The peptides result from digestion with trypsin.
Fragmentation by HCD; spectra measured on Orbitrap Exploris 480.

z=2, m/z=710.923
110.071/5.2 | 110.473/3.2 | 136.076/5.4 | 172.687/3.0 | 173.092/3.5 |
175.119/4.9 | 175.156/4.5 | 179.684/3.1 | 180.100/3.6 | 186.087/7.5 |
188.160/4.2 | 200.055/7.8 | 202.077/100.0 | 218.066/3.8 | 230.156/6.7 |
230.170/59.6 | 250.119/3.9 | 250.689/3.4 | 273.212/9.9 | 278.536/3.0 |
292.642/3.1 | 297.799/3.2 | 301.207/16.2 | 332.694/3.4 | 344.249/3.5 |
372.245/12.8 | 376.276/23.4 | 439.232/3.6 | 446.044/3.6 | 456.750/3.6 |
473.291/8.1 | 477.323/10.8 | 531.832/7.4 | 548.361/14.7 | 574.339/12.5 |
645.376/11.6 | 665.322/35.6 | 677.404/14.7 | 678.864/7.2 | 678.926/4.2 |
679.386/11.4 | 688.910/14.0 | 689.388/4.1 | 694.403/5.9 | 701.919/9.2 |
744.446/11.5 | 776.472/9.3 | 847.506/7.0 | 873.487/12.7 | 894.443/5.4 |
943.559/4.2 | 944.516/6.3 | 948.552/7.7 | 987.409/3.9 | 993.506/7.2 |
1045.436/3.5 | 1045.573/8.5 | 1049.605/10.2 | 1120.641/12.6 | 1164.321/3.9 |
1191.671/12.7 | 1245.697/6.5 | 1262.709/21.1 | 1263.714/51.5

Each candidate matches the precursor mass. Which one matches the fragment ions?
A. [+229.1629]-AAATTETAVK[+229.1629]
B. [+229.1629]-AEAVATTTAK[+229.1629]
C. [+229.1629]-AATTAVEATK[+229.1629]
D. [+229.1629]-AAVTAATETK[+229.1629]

[+229.1629]-AATTAVEATK[+229.1629], choice C.

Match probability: 0.99
Peaks accounted for:
376.276: y1+
477.323: y2+
548.361: y3+
677.404: y4+
776.472: y5+
847.506: y6+
948.552: y7+
1049.605: y8+
1120.641: y9+
301.207: b1+
372.245: b2+
473.291: b3+
574.339: b4+
645.376: b5+
744.446: b6+
873.487: b7+
944.516: b8+
1045.573: b9+
273.212: a1+
344.249: a2+
701.919: precursor-H2O++
230.170: tag ion